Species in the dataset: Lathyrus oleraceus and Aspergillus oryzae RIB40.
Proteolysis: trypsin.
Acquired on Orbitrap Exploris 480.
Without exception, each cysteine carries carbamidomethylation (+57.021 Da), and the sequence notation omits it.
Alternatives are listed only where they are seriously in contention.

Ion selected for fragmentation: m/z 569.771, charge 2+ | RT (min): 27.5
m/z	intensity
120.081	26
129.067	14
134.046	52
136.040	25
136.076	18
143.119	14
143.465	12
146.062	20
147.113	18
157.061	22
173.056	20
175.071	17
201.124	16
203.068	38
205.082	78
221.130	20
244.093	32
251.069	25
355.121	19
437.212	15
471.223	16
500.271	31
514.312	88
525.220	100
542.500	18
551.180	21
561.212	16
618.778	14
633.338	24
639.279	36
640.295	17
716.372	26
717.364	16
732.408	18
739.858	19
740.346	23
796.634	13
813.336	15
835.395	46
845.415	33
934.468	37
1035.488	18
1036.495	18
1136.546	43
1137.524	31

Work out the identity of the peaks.
m/z 134.046: y1
m/z 205.082: y2
m/z 500.271: y5
m/z 203.068: b2
m/z 639.279: b6
m/z 835.395: b8
m/z 934.468: b9
m/z 175.071: a2

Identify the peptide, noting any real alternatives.
SDVEAHPVVAD [almost certain, 99%]

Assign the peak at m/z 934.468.
The peak at m/z 934.468 is the ion b9, which here means the first 9 residues (SDVEAHPVV), charge 1+.